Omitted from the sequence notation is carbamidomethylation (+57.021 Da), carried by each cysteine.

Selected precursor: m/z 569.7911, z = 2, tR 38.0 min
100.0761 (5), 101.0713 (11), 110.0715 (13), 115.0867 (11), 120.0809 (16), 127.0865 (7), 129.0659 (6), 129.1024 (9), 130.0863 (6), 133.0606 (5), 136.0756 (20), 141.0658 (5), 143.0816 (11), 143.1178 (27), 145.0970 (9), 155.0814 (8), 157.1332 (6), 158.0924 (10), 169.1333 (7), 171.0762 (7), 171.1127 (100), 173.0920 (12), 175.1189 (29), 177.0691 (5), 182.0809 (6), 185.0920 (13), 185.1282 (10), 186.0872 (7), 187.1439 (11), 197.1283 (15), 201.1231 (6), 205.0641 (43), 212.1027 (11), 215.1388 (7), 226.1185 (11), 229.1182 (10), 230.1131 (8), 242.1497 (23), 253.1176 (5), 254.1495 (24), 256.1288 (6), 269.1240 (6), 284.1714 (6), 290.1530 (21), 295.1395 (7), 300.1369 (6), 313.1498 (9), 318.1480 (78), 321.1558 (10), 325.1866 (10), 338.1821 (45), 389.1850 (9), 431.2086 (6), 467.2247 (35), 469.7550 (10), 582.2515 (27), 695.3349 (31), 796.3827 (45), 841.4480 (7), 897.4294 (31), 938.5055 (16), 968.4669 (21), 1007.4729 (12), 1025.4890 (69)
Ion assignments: 101.0713 = int. GA-CO, 129.0659 = int. GA, 136.0756 = imm. Y, 143.1178 = a2+, 145.0970 = int. AT-CO, 155.0814 = int. AT-H2O, 158.0924 = y1-NH3+, 171.1127 = b2+, 173.0920 = int. AT, 175.1189 = y1+, 187.1439 = int. TL-CO, 197.1283 = int. TL-H2O, 201.1231 = int. LD-CO, 212.1027 = int. GAT-H2O, 215.1388 = int. TL, 229.1182 = int. LD, 230.1131 = int. GAT, 242.1497 = b3+, 321.1558 = y2-NH3+, 325.1866 = b4-H2O+, 338.1821 = y2+, 467.2247 = y3+, 582.2515 = y4+, 695.3349 = y5+, 796.3827 = y6+, 897.4294 = y7+, 968.4669 = y8+, 1007.4729 = y9-H2O+, 1025.4890 = y9+
Peptide: IGATTLDEYR, probability 99%
PTMs: none; Chemical formula: C49H79N13O18; Precursor mass error: +0.9 ppm; Share of listed intensity explained: 61%; Termini: one end was not made by the enzyme

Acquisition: Species sampled: Synechococcus elongatus PCC 7942 = FACHB-805. The sample: strain: PCC 7942; material: isolated thylakoid membranes; genotype: wild type; medium: BG11; treatment: growth light (40 µmol photons m-2 s-1); time: 14 days. Proteins were subjected to digestion with trypsin. Source instrument: Q Exactive.